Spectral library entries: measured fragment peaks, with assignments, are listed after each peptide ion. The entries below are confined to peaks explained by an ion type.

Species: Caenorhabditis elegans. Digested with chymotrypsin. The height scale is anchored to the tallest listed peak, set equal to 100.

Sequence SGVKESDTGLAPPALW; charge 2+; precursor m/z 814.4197
m=141.1022;h=3 = int. AP-CO
m=159.0917;h=2 = immonium W
m=167.1181;h=2 = int. PP-CO
m=169.0970;h=14 = int. AP
m=171.1126;h=2 = int. GL
m=195.1125;h=11 = int. PP
m=205.0971;h=14 = y1
m=240.1345;h=3 = int. KE-H2O
m=258.1448;h=2 = int. KE
m=266.1498;h=37 = int. APP
m=282.1813;h=15 = int. LAP
m=318.1812;h=16 = y2
m=337.1861;h=3 = int. APPA
m=379.2342;h=29 = int. LAPP
m=422.1969;h=3 = b9-H2O++
m=483.2591;h=3 = b5-H2O
m=486.2717;h=13 = y4
m=501.2668;h=7 = b5
m=514.2604;h=2 = b11-H2O++
m=523.2592;h=4 = b11++
m=583.3249;h=100 = y5
m=588.2979;h=3 = b6
m=703.3245;h=6 = b7
m=861.3961;h=9 = b9
m=946.4827;h=4 = a10
m=956.4716;h=3 = b10-H2O
m=974.4783;h=8 = b10
m=1017.5215;h=6 = a11
m=1027.5070;h=11 = b11-H2O
m=1045.5161;h=30 = b11
m=1142.5641;h=3 = b12
m=1310.6522;h=3 = b14
Reliability: 99%

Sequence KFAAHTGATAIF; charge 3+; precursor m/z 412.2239
m=120.0808;h=100 = immonium F
m=159.0765;h=4 = int. TG
m=166.0865;h=91 = y1
m=230.1137;h=3 = int. TGA
m=244.1289;h=4 = int. ATA
m=328.6801;h=3 = b6++
m=331.1623;h=4 = int. TGAT
m=348.1861;h=5 = b7-H2O++
m=357.1921;h=5 = b7++
m=384.1995;h=5 = b8-NH3++
m=392.7099;h=8 = b8++
m=555.3058;h=5 = b5
m=867.4525;h=11 = b9-H2O
m=956.4986;h=5 = b10
Reliability: 99%